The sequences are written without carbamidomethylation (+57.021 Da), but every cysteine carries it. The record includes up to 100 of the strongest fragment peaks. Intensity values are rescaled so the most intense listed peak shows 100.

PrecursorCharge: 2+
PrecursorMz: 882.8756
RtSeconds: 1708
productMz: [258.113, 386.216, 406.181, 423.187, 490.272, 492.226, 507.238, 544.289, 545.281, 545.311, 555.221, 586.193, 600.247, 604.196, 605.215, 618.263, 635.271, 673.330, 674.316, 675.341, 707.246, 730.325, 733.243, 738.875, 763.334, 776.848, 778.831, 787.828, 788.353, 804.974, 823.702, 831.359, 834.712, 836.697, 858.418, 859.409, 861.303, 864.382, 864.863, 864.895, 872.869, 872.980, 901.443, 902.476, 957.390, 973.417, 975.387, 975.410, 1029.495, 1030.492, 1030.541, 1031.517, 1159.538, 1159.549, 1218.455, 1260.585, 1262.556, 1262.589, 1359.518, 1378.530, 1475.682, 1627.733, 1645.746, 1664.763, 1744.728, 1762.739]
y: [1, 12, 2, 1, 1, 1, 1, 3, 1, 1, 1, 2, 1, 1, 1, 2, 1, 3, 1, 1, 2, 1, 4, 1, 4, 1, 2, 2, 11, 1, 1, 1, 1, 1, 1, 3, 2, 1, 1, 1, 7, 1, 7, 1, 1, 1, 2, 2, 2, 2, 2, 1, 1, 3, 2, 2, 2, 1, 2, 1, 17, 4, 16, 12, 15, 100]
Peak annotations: nothing assigned
Top candidate: no confident match

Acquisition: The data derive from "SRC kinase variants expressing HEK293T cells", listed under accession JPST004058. The sample is from Homo sapiens. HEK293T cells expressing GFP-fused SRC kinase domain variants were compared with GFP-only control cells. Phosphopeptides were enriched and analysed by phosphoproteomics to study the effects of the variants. Sample details: strain: HEK293T; material: cell lysate; extract: TiO2 phosphopeptide enrichment. Protease used: trypsin.